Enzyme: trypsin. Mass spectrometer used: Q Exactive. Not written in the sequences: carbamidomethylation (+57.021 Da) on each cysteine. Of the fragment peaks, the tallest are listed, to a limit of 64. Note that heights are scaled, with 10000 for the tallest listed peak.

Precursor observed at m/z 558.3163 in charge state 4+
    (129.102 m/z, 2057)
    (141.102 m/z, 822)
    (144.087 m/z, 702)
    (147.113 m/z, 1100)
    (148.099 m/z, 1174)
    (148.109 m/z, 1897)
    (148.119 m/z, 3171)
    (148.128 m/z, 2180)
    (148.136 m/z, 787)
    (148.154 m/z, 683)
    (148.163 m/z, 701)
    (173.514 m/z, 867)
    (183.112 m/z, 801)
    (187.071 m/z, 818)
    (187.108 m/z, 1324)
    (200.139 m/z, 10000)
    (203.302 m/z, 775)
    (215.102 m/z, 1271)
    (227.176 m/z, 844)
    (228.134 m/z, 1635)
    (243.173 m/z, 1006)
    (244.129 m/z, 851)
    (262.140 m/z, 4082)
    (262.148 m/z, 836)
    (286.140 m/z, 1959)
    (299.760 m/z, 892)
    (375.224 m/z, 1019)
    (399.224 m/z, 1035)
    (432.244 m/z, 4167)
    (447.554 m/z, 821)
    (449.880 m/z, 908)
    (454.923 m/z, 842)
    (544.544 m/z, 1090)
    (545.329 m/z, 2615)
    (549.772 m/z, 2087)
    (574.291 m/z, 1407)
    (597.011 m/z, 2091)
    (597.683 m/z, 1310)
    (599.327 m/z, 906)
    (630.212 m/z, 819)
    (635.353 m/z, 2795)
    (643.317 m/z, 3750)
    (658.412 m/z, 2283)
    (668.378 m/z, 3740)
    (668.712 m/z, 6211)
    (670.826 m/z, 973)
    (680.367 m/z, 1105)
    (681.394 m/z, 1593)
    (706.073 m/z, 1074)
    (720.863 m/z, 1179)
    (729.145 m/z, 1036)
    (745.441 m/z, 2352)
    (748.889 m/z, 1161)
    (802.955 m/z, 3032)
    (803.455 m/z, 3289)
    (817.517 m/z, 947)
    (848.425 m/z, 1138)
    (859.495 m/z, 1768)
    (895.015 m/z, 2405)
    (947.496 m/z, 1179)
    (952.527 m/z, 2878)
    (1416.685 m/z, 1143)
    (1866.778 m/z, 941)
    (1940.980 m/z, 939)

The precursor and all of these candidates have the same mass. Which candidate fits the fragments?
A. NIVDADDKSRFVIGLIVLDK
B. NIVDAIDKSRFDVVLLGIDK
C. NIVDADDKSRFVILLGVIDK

B, which is NIVDAIDKSRFDVVLLGIDK.

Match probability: 0.99
Fragment ions:
147.11 → y1
262.14 → y2
375.22 → y3
432.24 → y4
545.33 → y5
658.41 → y6
681.39 → y12++
745.44 → y13++
802.96 → y14++
859.50 → y15++
895.02 → y16++
597.01 → y16+++
952.53 → y17++
635.35 → y17+++
668.38 → y18+++
706.07 → y19+++
228.13 → b2
129.10 → y1-H2O
244.13 → y2-H2O
200.14 → a2
187.07 → int DA
187.11 → int VD-CO
215.10 → int VD
227.18 → int LL
286.14 → int VDA
399.22 → int IVDA
668.71 → y18+++ isotope
803.46 → y14++ isotope